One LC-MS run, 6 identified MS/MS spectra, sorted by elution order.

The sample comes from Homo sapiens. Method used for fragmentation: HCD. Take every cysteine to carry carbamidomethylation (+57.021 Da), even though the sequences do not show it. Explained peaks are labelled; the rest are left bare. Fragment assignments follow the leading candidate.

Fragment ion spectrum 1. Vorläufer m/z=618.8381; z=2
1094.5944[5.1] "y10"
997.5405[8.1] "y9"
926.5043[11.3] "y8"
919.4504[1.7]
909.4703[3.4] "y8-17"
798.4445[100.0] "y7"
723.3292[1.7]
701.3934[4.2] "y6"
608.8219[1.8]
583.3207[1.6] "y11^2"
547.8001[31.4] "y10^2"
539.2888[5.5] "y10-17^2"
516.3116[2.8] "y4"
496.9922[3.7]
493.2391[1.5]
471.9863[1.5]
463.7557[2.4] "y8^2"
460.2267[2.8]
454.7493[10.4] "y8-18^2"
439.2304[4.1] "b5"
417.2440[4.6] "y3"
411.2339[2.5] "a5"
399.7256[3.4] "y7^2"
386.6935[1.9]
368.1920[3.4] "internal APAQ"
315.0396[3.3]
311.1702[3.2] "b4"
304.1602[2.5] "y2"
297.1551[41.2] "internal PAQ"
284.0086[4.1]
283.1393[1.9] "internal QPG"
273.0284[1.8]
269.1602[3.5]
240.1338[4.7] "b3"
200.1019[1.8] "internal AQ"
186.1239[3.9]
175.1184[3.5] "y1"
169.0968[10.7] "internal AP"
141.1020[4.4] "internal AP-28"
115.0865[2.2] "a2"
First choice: AAPAQPGQVLER - very strong

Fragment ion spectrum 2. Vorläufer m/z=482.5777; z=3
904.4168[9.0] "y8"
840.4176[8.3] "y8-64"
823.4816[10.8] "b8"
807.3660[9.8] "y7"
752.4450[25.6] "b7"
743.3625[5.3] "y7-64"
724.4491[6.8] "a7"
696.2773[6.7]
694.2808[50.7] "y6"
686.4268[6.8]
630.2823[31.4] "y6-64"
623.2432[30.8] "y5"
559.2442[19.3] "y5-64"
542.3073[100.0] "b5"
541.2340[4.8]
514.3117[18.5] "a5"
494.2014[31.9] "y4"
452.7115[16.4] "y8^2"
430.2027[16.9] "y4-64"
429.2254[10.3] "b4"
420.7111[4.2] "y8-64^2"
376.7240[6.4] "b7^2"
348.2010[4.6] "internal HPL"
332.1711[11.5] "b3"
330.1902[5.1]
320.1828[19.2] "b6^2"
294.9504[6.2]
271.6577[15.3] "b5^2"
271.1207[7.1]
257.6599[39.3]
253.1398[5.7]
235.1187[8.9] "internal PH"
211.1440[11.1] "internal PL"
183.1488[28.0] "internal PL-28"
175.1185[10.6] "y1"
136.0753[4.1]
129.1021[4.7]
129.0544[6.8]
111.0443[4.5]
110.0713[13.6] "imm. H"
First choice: PPHPLPLAEGM[+15.9949]DR - very strong

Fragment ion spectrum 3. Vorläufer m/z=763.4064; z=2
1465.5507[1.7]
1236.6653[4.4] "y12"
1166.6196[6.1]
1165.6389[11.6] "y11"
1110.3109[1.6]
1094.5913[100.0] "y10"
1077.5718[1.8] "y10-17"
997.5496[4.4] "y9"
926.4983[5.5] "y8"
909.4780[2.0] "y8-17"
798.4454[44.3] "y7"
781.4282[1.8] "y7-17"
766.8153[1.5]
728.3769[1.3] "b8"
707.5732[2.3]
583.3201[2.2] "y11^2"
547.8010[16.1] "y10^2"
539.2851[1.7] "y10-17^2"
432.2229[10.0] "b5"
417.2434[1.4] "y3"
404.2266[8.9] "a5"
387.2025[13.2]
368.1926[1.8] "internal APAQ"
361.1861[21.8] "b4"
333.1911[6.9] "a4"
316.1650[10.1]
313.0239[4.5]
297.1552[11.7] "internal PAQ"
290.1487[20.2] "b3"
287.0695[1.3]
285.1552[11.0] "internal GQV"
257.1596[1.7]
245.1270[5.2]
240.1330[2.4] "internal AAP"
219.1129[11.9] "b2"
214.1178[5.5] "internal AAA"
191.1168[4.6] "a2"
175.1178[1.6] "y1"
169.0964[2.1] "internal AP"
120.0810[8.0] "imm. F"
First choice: FAAAAPAQPGQVLER - very strong

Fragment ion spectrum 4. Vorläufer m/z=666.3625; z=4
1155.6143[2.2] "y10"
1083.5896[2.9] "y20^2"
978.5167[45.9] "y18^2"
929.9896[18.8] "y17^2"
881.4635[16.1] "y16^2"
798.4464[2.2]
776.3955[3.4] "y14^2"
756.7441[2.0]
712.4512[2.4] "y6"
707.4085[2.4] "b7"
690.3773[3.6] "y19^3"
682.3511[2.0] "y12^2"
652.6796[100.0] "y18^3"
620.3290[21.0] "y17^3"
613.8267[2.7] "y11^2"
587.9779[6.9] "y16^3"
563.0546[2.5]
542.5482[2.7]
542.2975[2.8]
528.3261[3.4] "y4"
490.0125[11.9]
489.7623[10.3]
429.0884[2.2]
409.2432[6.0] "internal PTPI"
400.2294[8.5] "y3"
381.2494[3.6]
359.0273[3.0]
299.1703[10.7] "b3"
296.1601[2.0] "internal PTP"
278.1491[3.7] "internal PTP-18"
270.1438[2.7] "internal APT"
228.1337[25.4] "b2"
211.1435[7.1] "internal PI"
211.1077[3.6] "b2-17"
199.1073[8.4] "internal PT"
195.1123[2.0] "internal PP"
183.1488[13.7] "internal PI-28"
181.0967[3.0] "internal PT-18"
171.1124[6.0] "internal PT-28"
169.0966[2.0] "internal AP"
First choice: LNAPTPIPPPITSHAGQEEALKPQR - very strong

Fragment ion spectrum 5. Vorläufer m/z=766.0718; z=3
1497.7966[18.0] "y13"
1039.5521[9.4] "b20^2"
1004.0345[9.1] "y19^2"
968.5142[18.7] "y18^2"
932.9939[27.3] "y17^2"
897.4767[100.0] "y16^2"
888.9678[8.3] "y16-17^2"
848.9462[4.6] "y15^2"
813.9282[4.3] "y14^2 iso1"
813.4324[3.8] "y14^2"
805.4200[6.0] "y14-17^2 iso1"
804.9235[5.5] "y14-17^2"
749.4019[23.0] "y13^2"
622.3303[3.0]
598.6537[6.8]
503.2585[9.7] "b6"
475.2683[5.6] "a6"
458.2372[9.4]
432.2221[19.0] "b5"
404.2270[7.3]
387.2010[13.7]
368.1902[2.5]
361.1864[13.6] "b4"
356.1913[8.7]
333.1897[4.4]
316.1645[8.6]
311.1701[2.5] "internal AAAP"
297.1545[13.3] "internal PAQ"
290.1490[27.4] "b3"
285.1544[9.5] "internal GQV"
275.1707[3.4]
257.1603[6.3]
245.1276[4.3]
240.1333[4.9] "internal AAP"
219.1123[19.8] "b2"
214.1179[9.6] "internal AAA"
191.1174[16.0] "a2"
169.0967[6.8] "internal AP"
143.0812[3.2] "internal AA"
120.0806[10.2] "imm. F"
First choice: AFAAAAPAQPGQVLERQELESL - strong

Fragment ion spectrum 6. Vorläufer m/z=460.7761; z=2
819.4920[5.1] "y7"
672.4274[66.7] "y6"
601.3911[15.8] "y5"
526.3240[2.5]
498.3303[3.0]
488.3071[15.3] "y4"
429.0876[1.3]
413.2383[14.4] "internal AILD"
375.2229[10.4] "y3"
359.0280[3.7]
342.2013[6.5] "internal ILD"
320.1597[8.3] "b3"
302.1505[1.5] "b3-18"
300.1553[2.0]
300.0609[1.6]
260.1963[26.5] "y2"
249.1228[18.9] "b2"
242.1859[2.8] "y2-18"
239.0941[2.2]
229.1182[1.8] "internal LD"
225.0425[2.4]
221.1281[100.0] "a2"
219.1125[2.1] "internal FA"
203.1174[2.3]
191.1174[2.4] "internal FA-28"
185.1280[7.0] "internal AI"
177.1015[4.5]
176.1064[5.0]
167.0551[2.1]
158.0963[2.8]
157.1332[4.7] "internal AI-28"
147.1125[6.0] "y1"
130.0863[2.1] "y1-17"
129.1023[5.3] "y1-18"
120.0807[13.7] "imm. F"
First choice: TFAILDLK - very strong